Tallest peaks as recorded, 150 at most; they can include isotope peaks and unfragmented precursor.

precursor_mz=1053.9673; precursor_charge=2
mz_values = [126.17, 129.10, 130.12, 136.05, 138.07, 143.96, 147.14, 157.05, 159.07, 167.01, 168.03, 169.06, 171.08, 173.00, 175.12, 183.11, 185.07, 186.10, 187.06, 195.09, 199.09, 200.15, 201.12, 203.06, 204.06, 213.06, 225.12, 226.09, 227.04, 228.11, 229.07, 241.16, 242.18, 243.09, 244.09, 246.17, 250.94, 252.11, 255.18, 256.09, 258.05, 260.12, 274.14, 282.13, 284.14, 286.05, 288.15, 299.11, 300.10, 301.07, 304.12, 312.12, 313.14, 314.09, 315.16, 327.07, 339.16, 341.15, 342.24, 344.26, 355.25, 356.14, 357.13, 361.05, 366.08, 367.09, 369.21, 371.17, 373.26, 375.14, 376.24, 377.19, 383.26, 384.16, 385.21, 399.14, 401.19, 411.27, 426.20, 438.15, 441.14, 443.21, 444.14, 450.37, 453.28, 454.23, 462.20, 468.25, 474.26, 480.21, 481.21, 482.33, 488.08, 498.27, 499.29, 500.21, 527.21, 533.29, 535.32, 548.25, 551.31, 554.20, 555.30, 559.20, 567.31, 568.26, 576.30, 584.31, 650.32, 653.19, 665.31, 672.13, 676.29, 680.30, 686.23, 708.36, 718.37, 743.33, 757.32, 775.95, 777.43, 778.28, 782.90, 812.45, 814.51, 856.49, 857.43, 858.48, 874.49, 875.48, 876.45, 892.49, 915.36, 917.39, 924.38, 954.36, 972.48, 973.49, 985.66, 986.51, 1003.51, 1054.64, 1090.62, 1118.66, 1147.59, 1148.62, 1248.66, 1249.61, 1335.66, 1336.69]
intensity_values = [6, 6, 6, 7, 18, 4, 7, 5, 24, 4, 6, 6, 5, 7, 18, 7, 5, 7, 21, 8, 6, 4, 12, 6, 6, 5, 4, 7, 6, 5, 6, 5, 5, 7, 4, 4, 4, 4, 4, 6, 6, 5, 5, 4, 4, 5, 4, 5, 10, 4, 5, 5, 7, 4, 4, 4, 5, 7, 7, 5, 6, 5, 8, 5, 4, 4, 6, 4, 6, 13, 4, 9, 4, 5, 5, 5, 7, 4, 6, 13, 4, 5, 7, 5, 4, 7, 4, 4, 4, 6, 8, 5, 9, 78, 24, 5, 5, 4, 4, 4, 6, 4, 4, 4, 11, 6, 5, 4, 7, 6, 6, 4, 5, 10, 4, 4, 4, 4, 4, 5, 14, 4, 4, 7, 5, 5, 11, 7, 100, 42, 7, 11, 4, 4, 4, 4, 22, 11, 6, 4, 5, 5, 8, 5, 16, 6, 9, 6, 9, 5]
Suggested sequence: SVLSGDDSTGSEPPLS[Phospho]PPER
How sure: 0.99
Could also be: nothing close
Mods: phosphorylation on S16
Chemical formula: C84H136N23O38P
Precursor mass error: +2.2 ppm
Share of listed intensity explained: 41%
Source protein: Voltage-gated potassium channel KCNC2 (Kcnc2, Q14B80)
Order not shown by the fragments: S1-V2, S4-D6, D7-E12, P13-L15
Assigned peaks:
y8-H3PO4	874.49
y4	498.27
a2	159.07
y4 isotope	499.29
y8	972.48
b2	187.06
y1	175.12
y11-H3PO4	1147.59
y7-H3PO4	777.43
y5-H3PO4	567.31
y7-H2O	857.43
y8 isotope	973.49
b3	300.10
y6-H3PO4	680.30
y12-H3PO4	1248.66
y13-H3PO4	1335.66
y4-NH3	481.21
y10-H3PO4	1090.62
y3	401.19
b5-H2O	426.20
b2-H2O	169.06
y5	665.31
y12-H3PO4 isotope	1249.61
b4-H2O	369.21
y11-H3PO4 isotope	1148.62
y13-H3PO4 isotope	1336.69
y9-H3PO4	1003.51
y2	304.12
y3-NH3	384.16
b3-H2O	282.13
y3-H2O	383.26
b6	559.20
b8-H2O	743.33

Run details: Sample source (organism): Mus musculus. For these measurements the instrument was Orbitrap Fusion Lumos. Fragment masses are of low resolution, good to about 0.5 m/z.